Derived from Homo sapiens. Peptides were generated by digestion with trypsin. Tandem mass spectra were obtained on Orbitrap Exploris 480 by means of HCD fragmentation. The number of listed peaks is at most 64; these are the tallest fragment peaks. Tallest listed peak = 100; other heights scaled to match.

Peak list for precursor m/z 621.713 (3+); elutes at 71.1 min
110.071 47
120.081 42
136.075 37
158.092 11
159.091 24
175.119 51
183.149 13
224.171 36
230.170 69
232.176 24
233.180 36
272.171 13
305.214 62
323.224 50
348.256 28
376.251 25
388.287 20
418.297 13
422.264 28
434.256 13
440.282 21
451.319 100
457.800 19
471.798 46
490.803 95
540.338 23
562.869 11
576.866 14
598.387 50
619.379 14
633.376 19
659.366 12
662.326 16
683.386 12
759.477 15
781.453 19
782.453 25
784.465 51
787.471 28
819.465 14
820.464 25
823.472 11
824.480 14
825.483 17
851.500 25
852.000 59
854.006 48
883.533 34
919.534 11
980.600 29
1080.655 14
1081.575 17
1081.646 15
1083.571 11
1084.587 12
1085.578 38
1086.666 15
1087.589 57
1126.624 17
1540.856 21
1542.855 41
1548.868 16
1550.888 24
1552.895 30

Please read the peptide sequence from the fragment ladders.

The 3+ precursor at m/z 621.713 corresponds to a neutral mass of 1862.117 Da.

For the y series, read from the C-terminus and start from water plus a proton (19.018):
y1 451.319: +432.301 = K(+304.21)
y2 598.387: +147.068 = F
y3 784.465: +186.078 = W
y4 883.533: +99.068 = V
y? 1126.624: +243.091 = tentatively D + Q, or E + N, or G + W, order unknown
From the last y ion to the whole peptide (MH+): 736.50 = K(+304.21) with the terminal +304.21

These singly charged ions give only part of the sequence: (+304.21)-K(+304.21)[gap 243.091]VWFK(+304.21).

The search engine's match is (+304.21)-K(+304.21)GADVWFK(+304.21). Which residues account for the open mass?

243.091 Da is GAD, whose residues add up to 243.086.
The peptide's calculated mass is 1862.124 Da.

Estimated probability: 99%
Annotation:
451.32: y1
490.80: b4^2
305.21: whole tag
784.47: y3
598.39: y2
120.08: immonium F
883.53: y4
980.60: b4
159.09: immonium W
540.34: b5^2
633.38: b6^2
1126.62: y7